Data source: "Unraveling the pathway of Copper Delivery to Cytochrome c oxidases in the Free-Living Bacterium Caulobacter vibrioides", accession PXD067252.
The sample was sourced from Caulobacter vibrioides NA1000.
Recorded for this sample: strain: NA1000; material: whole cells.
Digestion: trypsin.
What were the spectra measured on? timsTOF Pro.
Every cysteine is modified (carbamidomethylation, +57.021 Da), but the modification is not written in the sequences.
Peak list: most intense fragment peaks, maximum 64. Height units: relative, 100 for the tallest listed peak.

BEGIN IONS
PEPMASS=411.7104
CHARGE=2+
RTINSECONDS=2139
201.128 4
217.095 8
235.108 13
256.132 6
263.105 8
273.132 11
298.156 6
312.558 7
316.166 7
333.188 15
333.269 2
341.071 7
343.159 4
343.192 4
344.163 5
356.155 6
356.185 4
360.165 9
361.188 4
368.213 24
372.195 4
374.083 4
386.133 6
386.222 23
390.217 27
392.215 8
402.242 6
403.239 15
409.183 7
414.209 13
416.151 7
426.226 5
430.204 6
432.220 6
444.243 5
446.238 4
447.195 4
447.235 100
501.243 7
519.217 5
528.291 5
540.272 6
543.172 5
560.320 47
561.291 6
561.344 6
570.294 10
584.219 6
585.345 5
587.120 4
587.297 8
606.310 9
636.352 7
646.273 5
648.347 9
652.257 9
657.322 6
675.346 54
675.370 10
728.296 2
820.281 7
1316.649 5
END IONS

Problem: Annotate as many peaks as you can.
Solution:
235.11	a(2)
263.11	b(2)
316.17	y(2)-NH3
333.19	y(2)
343.16	int. DIGG
390.22	y(3)
430.20	y(4)-NH3
447.24	y(4)
560.32	y(5)
675.35	y(6)

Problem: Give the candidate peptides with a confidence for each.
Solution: FDIGGWK (99%)

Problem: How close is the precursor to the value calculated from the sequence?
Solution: The error is -1.1 ppm, given a calculated m/z of 411.7109.

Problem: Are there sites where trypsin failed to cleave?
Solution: No missed cleavages.

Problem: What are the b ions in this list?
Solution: b2.